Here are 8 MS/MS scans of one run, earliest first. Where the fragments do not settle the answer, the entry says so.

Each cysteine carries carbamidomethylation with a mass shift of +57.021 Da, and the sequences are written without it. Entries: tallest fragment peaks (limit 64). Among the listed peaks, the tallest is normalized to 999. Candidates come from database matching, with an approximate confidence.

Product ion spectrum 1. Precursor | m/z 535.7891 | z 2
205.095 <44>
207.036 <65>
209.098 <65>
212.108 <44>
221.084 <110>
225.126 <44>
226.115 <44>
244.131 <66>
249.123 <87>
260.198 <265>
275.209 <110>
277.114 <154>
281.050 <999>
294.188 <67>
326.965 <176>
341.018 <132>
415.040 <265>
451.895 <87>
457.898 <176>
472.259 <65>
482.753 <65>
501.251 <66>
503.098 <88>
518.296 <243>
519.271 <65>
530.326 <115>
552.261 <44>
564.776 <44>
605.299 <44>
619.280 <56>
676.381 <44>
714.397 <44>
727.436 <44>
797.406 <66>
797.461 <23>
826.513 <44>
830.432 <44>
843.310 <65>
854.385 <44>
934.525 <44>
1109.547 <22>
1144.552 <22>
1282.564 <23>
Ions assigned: nothing assigned
Best hit: no peptide assigned

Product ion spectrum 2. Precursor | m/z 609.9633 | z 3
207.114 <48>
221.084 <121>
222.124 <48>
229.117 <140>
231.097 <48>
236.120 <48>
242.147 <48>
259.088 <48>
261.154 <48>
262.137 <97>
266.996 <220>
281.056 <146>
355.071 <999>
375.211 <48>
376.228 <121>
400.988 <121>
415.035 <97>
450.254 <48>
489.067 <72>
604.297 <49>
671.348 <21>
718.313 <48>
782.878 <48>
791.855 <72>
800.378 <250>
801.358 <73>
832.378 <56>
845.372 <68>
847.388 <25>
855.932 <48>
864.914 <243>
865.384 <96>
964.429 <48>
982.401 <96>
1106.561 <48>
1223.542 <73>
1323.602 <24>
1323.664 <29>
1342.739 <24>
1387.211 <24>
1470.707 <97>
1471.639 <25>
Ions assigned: 800.38 = y13++, 229.12 = b2+, 1470.71 = y12+, 791.86 = y13-NH3++, 832.38 = b14-H2O++, 1323.66 = y11-H2O+, 1323.60 = b11+
Best hit: VEEEEERATHLQTEK
Assignment confidence: 90%
Bond coverage: 3 of 14

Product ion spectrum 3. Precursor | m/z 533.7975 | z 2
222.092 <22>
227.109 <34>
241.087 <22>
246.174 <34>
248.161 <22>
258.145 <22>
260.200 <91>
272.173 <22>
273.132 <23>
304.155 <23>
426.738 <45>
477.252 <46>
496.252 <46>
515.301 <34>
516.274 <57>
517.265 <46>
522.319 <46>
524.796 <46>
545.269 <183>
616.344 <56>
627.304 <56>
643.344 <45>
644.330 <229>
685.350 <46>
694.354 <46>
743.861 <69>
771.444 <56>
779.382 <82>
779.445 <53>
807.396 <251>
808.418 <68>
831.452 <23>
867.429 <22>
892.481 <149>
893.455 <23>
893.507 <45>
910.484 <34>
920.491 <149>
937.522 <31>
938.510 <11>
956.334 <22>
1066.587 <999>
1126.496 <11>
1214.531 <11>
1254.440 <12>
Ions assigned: 1066.59 = precursor+, 807.40 = b7+, 644.33 = b6+, 545.27 = b5+, 920.49 = b8+, 892.48 = y8-H2O+, 260.20 = y2+, 627.30 = b6-NH3+, 522.32 = y4+, 524.80 = precursor-H2O++, 910.48 = y8+, 273.13 = b5++, 893.46 = y8-NH3+
Best hit: RTGTEVYLK
Assignment confidence: 70%
Not ruled out: other (30%)

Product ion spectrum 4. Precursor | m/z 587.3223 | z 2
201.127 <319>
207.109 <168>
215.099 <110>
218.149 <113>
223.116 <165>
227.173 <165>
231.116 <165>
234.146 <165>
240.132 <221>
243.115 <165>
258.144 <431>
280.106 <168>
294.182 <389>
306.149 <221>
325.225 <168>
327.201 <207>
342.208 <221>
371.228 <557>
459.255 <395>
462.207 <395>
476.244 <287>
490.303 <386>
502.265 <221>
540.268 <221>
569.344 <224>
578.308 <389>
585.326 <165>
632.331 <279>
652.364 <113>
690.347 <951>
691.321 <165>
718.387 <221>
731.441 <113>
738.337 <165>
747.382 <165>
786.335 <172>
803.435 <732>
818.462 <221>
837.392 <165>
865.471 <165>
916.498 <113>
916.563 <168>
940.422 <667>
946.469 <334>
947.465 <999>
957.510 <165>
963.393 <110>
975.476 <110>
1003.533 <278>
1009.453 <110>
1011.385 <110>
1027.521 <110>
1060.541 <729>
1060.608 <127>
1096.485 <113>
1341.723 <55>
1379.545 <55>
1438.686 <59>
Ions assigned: 690.35 = y6+, 803.44 = y7+, 371.23 = b4+, 258.14 = b3+, 476.24 = y4+, 1003.53 = y9+, 240.13 = b3-H2O+, 502.27 = y9++, 234.15 = y2+, 916.50 = y8+
Best hit: IGSLIDVNQSK
Assignment confidence: 80%
Not ruled out: other (20%)

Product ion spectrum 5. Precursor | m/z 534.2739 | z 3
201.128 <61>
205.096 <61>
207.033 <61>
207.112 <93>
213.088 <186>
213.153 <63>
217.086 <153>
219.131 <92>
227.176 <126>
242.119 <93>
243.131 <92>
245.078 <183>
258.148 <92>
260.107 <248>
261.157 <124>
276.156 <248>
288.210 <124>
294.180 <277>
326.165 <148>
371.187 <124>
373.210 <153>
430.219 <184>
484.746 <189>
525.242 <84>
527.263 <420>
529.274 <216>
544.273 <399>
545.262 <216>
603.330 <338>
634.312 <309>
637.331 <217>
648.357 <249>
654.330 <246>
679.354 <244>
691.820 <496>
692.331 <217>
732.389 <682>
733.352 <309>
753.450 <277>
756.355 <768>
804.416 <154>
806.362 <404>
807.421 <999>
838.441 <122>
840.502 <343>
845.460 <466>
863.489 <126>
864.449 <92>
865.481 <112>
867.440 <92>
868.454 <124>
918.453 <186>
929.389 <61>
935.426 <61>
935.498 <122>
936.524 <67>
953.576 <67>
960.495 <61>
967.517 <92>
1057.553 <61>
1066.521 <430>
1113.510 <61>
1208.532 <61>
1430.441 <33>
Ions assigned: 756.36 = b7+, 732.39 = y6+, 845.46 = y7+, 544.27 = b5+, 603.33 = y5+, 276.16 = y2+, 654.33 = b12-H2O++, 529.27 = y9++, 258.15 = y2-H2O+, 960.50 = y8+, 1057.55 = y9+, 1113.51 = b10+
Best hit: SKDVNPDIEDVLEK
Assignment confidence: 95%
Bond coverage: 7 of 13

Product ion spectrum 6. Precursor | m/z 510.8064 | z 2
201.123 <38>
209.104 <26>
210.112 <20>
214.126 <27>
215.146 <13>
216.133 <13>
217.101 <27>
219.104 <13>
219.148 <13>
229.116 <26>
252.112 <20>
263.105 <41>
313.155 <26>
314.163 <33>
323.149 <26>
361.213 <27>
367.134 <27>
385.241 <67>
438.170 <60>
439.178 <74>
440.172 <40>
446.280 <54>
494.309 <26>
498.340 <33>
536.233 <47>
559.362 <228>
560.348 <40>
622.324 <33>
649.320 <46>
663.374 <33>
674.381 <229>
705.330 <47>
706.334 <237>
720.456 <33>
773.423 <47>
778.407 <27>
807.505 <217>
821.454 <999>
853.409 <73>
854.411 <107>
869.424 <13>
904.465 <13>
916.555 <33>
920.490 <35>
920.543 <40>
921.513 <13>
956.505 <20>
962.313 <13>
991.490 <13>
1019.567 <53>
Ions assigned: nothing assigned
Best hit: unassigned

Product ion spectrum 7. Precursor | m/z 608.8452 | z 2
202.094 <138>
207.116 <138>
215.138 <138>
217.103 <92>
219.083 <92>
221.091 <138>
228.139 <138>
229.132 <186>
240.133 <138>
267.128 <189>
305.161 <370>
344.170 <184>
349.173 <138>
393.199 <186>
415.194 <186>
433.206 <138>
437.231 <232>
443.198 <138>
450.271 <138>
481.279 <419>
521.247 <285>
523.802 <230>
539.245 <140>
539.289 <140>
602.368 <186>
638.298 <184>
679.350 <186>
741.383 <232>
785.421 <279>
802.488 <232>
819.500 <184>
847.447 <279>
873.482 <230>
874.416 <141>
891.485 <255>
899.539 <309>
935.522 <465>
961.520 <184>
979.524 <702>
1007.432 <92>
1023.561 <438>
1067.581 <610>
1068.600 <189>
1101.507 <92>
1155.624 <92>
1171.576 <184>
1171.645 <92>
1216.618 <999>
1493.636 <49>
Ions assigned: nothing assigned
Best hit: unassigned

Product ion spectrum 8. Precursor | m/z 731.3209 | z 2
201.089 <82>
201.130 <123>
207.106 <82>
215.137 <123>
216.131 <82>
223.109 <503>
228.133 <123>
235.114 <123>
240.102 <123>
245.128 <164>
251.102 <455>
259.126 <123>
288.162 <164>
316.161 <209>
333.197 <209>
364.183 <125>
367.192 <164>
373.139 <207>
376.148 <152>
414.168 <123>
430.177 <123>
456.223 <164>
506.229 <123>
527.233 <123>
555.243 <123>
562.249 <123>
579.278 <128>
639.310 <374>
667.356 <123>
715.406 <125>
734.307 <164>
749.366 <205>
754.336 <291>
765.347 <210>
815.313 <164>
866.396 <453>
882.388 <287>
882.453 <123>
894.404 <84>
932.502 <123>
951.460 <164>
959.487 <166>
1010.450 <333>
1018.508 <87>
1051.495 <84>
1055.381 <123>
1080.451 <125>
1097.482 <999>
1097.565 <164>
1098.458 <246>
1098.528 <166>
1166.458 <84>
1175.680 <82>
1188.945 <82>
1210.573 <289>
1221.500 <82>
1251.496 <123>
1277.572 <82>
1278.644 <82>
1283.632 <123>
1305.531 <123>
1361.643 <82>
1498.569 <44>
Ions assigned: nothing assigned
Best hit: none found

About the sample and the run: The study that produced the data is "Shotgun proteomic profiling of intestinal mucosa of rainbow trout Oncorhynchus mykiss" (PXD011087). The material is from Oncorhynchus mykiss. Posterior intestinal mucosa scraped, pooled from 3 fish, lysed in urea/thiourea/CHAPS buffer, FASP digestion with trypsin/Lys-C, iRT peptides spiked; microflow C18 LC on TripleTOF 5600+, information-dependent acquisition (Top-40) for library, SWATH for quantification. The peptides result from digestion with trypsin. Instrument = TripleTOF 5600.